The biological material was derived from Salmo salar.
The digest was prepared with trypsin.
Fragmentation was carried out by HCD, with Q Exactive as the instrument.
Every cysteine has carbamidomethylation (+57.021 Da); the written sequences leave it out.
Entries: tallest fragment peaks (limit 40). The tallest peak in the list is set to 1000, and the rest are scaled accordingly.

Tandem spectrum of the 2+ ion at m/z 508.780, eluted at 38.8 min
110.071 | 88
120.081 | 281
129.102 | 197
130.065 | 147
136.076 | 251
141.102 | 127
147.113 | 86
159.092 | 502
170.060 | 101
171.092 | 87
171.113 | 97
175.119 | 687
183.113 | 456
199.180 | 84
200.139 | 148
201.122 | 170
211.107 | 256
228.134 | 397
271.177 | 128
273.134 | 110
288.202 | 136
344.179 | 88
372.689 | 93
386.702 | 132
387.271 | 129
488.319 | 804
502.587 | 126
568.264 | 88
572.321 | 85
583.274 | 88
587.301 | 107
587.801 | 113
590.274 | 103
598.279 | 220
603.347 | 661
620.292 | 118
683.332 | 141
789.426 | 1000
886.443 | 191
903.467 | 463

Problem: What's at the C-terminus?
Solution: R (arginine).

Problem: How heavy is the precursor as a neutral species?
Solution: 1015.545 Da, i.e. (m/z − 1.00728) × 2.

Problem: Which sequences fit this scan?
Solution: INWDTVLR (near certain)

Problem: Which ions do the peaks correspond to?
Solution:
175.12 y1
288.20 y2
387.27 y3
488.32 y4
603.35 y5
789.43 y6
903.47 y7
228.13 b2
271.18 y2-NH3
386.70 y6-NH3 2+
886.44 y7-NH3
211.11 b2-NH3
200.14 a2
183.11 internal TV-H2O
201.12 internal TV
159.09 Imm-W

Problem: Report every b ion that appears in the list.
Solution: b2.

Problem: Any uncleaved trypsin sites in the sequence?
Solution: The peptide contains none.

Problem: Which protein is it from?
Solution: asparaginase (lpp60, A0A1S3SNY5), residues 253 to 260.